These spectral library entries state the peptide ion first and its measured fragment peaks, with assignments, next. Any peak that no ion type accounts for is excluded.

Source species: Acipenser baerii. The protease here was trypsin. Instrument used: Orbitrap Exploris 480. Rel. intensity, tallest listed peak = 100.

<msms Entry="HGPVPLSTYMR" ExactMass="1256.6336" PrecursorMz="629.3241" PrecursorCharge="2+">
<peaks>
<p moz="110.07" rel_int="85.2" assignment="imm(H)"/>
<p moz="127.09" rel_int="3.7" assignment="int. GP-28"/>
<p moz="155.08" rel_int="10.7" assignment="int. GP"/>
<p moz="167.09" rel_int="15.1" assignment="a2"/>
<p moz="175.12" rel_int="8.9" assignment="y1"/>
<p moz="195.09" rel_int="67.5" assignment="b2"/>
<p moz="201.12" rel_int="13.7" assignment="int. LS"/>
<p moz="211.14" rel_int="1.8" assignment="int. PL"/>
<p moz="254.15" rel_int="2.9" assignment="int. GPV"/>
<p moz="274.13" rel_int="3.3" assignment="b3-18"/>
<p moz="363.21" rel_int="12.1" assignment="a4"/>
<p moz="391.21" rel_int="14.4" assignment="b4"/>
<p moz="657.30" rel_int="10.2" assignment="y5"/>
<p moz="770.39" rel_int="5.8" assignment="y6"/>
<p moz="850.41" rel_int="5.9" assignment="y7-17"/>
<p moz="867.44" rel_int="100.0" assignment="y7"/>
<p moz="966.50" rel_int="6.5" assignment="y8"/>
<p moz="1063.56" rel_int="79.2" assignment="y9"/>
<p moz="1120.58" rel_int="78.8" assignment="y10"/>
<p moz="1257.64" rel_int="72.0" assignment="prec"/>
</peaks>
</msms>
Reliability: 0.99

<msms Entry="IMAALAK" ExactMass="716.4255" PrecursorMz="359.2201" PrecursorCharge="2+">
<peaks>
<p moz="147.11" rel_int="100.0" assignment="y1"/>
<p moz="201.12" rel_int="50.4" assignment="y2-17"/>
<p moz="217.14" rel_int="93.4" assignment="a2"/>
<p moz="218.15" rel_int="53.5" assignment="y2"/>
<p moz="288.17" rel_int="25.7" assignment="a3"/>
<p moz="316.17" rel_int="24.2" assignment="b3"/>
<p moz="331.23" rel_int="24.7" assignment="y3"/>
<p moz="402.27" rel_int="22.6" assignment="y4"/>
<p moz="473.31" rel_int="62.9" assignment="y5"/>
<p moz="604.35" rel_int="63.1" assignment="y6"/>
</peaks>
</msms>
Reliability: 0.98

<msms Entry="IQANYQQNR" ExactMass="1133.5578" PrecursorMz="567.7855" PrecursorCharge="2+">
<peaks>
<p moz="200.10" rel_int="10.4" assignment="int. QA"/>
<p moz="225.12" rel_int="12.7" assignment="b2-17"/>
<p moz="242.15" rel_int="19.5" assignment="b2"/>
<p moz="417.22" rel_int="12.3" assignment="y3"/>
<p moz="545.28" rel_int="22.5" assignment="y4"/>
<p moz="708.34" rel_int="14.4" assignment="y5"/>
<p moz="822.39" rel_int="35.5" assignment="y6"/>
<p moz="893.42" rel_int="100.0" assignment="y7"/>
</peaks>
</msms>
Reliability: 0.99

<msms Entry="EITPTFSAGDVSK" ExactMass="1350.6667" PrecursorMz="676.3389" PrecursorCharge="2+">
<peaks>
<p moz="147.11" rel_int="7.3" assignment="y1"/>
<p moz="159.11" rel_int="2.9" assignment="int. VS-28"/>
<p moz="171.11" rel_int="13.5" assignment="int. TP-28"/>
<p moz="181.10" rel_int="4.9" assignment="int. TP-18"/>
<p moz="187.11" rel_int="3.5" assignment="int. VS"/>
<p moz="199.11" rel_int="10.8" assignment="int. TP"/>
<p moz="215.14" rel_int="48.7" assignment="a2"/>
<p moz="225.13" rel_int="6.7" assignment="b2-18"/>
<p moz="234.15" rel_int="8.2" assignment="y2"/>
<p moz="243.13" rel_int="15.7" assignment="b2"/>
<p moz="326.17" rel_int="14.8" assignment="b3-18"/>
<p moz="331.12" rel_int="3.2" assignment="int. SAGD"/>
<p moz="344.18" rel_int="4.4" assignment="b3"/>
<p moz="576.30" rel_int="10.1" assignment="y6"/>
<p moz="663.33" rel_int="29.5" assignment="y7"/>
<p moz="810.40" rel_int="35.1" assignment="y8"/>
<p moz="911.44" rel_int="26.4" assignment="y9"/>
<p moz="1008.50" rel_int="100.0" assignment="y10"/>
<p moz="1109.55" rel_int="12.8" assignment="y11"/>
</peaks>
</msms>
Reliability: 0.99

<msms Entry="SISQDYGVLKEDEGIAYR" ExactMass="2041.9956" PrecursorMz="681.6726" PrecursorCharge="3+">
<peaks>
<p moz="101.07" rel_int="1.9" assignment="imm(Q)"/>
<p moz="136.08" rel_int="3.1" assignment="imm(Y)"/>
<p moz="173.13" rel_int="100.0" assignment="a2"/>
<p moz="175.12" rel_int="5.6" assignment="y1"/>
<p moz="201.12" rel_int="14.5" assignment="b2"/>
<p moz="216.10" rel_int="9.2" assignment="int. SQ"/>
<p moz="221.09" rel_int="2.0" assignment="int. YG"/>
<p moz="242.18" rel_int="3.7" assignment="int. LK"/>
<p moz="244.09" rel_int="2.8" assignment="int. QD"/>
<p moz="251.10" rel_int="2.6" assignment="int. DY-28"/>
<p moz="279.10" rel_int="2.7" assignment="int. DY"/>
<p moz="331.12" rel_int="13.4" assignment="int. SQD"/>
<p moz="336.12" rel_int="7.3" assignment="int. DYG"/>
<p moz="338.18" rel_int="1.6" assignment="y2"/>
<p moz="409.22" rel_int="5.8" assignment="y3"/>
<p moz="435.19" rel_int="3.2" assignment="int. DYGV"/>
<p moz="579.33" rel_int="11.8" assignment="y5"/>
<p moz="690.36" rel_int="1.7" assignment="y6-18"/>
<p moz="708.37" rel_int="16.9" assignment="y6"/>
<p moz="823.39" rel_int="15.7" assignment="y7"/>
<p moz="934.43" rel_int="4.1" assignment="y8-18"/>
<p moz="952.44" rel_int="34.5" assignment="y8"/>
<p moz="1080.53" rel_int="40.6" assignment="y9"/>
<p moz="1175.61" rel_int="2.1" assignment="y10-18"/>
<p moz="1193.61" rel_int="37.7" assignment="y10"/>
<p moz="1292.68" rel_int="6.0" assignment="y11"/>
<p moz="1349.71" rel_int="10.3" assignment="y12"/>
<p moz="1512.77" rel_int="15.6" assignment="y13"/>
<p moz="1627.80" rel_int="15.0" assignment="y14"/>
<p moz="1738.83" rel_int="7.8" assignment="y15-17"/>
<p moz="1824.87" rel_int="4.5" assignment="y16-18"/>
<p moz="1842.89" rel_int="33.0" assignment="y16"/>
</peaks>
</msms>
Reliability: 0.99

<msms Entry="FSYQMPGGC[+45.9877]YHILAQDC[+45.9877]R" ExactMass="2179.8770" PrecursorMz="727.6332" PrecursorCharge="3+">
<peaks>
<p moz="101.07" rel_int="7.6" assignment="imm(Q)"/>
<p moz="104.05" rel_int="2.3" assignment="imm(M)"/>
<p moz="110.07" rel_int="5.6" assignment="imm(H)"/>
<p moz="120.08" rel_int="31.6" assignment="imm(F)"/>
<p moz="136.08" rel_int="51.1" assignment="imm(Y)"/>
<p moz="175.12" rel_int="2.6" assignment="y1"/>
<p moz="207.11" rel_int="11.9" assignment="a2"/>
<p moz="217.10" rel_int="2.5" assignment="b2-18"/>
<p moz="232.11" rel_int="2.7" assignment="int. QM-28"/>
<p moz="235.11" rel_int="7.3" assignment="b2"/>
<p moz="260.11" rel_int="1.8" assignment="int. QM"/>
<p moz="292.13" rel_int="21.2" assignment="int. YQ"/>
<p moz="301.13" rel_int="1.6" assignment="int. YH"/>
<p moz="324.12" rel_int="36.4" assignment="y2"/>
<p moz="398.17" rel_int="1.7" assignment="b3"/>
<p moz="439.14" rel_int="2.5" assignment="y3"/>
<p moz="524.16" rel_int="3.3" assignment="int. PGGC[+45.9877]Y"/>
<p moz="526.23" rel_int="4.5" assignment="b4"/>
<p moz="567.20" rel_int="4.9" assignment="y4"/>
<p moz="638.24" rel_int="18.5" assignment="y5"/>
<p moz="661.22" rel_int="20.1" assignment="int. PGGC[+45.9877]YH"/>
<p moz="677.27" rel_int="2.5" assignment="y11-17^2+"/>
<p moz="751.32" rel_int="37.8" assignment="y6"/>
<p moz="864.41" rel_int="28.1" assignment="y7"/>
<p moz="1001.46" rel_int="23.2" assignment="y8"/>
<p moz="1164.53" rel_int="7.5" assignment="y9"/>
<p moz="1313.53" rel_int="3.3" assignment="y10"/>
<p moz="1370.55" rel_int="2.4" assignment="y11"/>
<p moz="1427.57" rel_int="11.4" assignment="y12"/>
<p moz="1524.62" rel_int="100.0" assignment="y13"/>
<p moz="1637.65" rel_int="3.7" assignment="y14-18"/>
<p moz="1655.66" rel_int="16.4" assignment="y14"/>
<p moz="1766.69" rel_int="8.2" assignment="y15-17"/>
</peaks>
</msms>
Reliability: 0.99